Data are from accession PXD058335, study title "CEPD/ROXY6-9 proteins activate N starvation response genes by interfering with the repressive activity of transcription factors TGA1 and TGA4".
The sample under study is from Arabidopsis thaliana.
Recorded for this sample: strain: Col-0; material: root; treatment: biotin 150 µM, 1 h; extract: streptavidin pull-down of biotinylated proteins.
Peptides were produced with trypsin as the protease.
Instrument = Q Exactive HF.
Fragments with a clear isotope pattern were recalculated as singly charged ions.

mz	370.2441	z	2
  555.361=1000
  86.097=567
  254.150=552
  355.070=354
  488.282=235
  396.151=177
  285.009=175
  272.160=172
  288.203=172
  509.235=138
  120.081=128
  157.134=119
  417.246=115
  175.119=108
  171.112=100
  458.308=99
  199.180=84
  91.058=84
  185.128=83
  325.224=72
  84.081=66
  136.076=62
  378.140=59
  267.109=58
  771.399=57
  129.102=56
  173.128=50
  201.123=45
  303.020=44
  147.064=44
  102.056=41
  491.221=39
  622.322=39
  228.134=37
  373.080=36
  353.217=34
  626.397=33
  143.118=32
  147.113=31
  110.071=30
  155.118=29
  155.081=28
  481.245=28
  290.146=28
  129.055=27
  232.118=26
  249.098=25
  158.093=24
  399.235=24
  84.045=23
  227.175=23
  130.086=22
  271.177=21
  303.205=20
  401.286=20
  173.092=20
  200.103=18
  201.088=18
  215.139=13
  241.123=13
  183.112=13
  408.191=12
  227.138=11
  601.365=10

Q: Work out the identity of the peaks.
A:
175.119  y1 +R
288.203  y2 +L
401.286  y3 +I
458.308  y4 +G
555.361  y5 +P
626.397  y6 +A
185.128  b2 +IA
158.093  y1-NH3
271.177  y2-NH3
157.134  a2
86.097  immonium L/I

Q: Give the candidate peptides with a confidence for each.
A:
  IAPGILR | 0.99

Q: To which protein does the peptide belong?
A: Peroxidase 71 (PER71, Q43387), residues 65 to 71; the same sequence is also encoded elsewhere (other genes: 2).

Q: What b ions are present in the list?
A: b2.